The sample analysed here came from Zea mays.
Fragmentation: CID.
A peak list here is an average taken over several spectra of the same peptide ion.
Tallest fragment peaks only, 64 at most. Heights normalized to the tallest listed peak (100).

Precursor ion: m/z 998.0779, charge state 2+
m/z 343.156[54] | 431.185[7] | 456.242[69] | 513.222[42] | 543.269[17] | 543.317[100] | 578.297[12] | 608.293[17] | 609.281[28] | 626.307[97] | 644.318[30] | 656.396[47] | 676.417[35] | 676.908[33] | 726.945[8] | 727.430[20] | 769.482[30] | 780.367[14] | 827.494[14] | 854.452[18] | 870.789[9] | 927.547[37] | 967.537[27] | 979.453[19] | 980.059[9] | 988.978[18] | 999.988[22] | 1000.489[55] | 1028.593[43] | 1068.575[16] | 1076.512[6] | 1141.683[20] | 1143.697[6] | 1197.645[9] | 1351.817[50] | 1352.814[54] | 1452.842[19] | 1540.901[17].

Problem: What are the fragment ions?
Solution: 543.317: y5; 656.396: y6; 769.482: y7; 927.547: y9; 1028.593: y10; 1141.683: y11; 1351.817: y13; 676.417: y13++; 726.945: y14++; 343.156: b3; 456.242: b4; 543.269: b5; 644.318: b6; 854.452: b8; 967.537: b9; 1068.575: b10; 1452.842: b14; 626.307: b6-H2O; 676.908: y13++ M+1; 1352.814: y13 M+1

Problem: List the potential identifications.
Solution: DNIISTPLLTGTILPGITR
Probability: 99%

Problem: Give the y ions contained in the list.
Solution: y5, y6, y7, y9, y10, y11, y13 and y14.